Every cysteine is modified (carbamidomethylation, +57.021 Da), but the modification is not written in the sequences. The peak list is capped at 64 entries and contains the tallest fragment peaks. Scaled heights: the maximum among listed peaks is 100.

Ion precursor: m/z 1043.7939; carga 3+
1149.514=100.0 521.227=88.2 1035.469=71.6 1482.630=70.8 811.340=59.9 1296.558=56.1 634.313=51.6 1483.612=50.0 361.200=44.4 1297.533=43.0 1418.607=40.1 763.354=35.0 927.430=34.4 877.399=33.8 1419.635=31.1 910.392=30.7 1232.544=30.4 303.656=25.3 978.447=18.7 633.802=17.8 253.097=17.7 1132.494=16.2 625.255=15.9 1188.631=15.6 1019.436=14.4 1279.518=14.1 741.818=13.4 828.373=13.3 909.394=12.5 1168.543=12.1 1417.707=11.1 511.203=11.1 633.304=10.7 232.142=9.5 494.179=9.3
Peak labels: 361.200: y2, 521.227: y3, 634.313: y4, 763.354: y5, 877.399: y6, 978.447: y7, 1035.469: y8, 1149.514: y9, 1296.558: y10, 1482.630: y11, 741.818: y11++, 828.373: b7, 927.430: b8, 1132.494: y9-NH3, 1232.544: y10-CH4SO, 1279.518: y10-NH3, 625.255: b6-NH3, 811.340: b7-NH3
Top candidate: QAVNDNWVNGTGEYVWM[+15.9949]NGTNELCWR, probability 0.90
Mods: oxidation on M17
Share of listed intensity explained: 68%
Bond coverage: 12 of 25
Order not fixed by the main ion series: Q1-W7, N9-V15, W25-R26

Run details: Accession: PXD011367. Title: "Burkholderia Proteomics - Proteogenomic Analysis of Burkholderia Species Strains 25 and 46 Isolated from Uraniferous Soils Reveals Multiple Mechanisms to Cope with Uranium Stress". Sample species: Burkholderia sp. H5.7(2011). The sample: strain: SRS-46; genome: SAMN08567954; material: cells; treatment: uranyl nitrate; dose: 1000 µM uranium; time: 1 day; medium: 4 M medium with 0.04% yeast extract. Enzyme: trypsin. The spectra were recorded on Q Exactive.